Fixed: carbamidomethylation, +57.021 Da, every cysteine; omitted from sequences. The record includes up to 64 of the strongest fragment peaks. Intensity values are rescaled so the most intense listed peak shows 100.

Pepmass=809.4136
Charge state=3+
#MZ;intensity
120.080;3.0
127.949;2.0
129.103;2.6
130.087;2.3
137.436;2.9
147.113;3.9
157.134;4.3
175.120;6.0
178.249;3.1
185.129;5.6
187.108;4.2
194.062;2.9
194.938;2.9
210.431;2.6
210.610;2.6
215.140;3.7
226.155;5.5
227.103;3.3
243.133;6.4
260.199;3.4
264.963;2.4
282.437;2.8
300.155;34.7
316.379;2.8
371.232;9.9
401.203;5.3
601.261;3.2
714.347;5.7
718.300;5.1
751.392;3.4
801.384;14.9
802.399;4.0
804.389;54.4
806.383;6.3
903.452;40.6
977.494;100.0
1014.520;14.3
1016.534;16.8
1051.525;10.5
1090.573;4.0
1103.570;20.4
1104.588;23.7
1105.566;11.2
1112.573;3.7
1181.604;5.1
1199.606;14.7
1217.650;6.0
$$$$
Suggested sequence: LADVPKEDMISHLPETNEFIK
Conf.: 99%
Lower-ranked matches: n/a
Modifications: none | Theoretical neutral mass: 2425.2199 Da | Bond coverage: 10 of 20 | Source protein: Dual specificity protein phosphatase MPK-4-like (LOC113493684, A0A7E5VGZ2) | Residues: 79-99 | Species: Trichoplusia ni | Neutral mass: 2425.219 Da | Order taken from the database: L1-A2, P5-I10, P14-E15, T16-F19
What each peak is:
147.113	y1
260.199	y2
751.392	y6
977.494	y8
1090.573	y9
1014.520	y17^2
185.129	b2
300.155	b3
1112.573	b10
1199.606	b11
129.103	y1-H2O
130.087	y1-NH3
1181.604	b11-H2O
157.134	a2
226.155	PK internal
227.103	PE internal
714.347	PKEDMI internal
718.300	PETNEF internal
120.080	F immonium

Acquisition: Species listed for the study: Spodoptera frugiperda and Trichoplusia ni. Sample details: strain: High Five; material: cells; extract: tryptic peptides, high pH reversed-phase prefractionated; method: MaxQuant Andromeda peak list, HCD FTMS. The protein sample was treated with trypsin for digestion. The peak lists were processed by MaxQuant, which moves fragments of known charge to their 1+ m/z.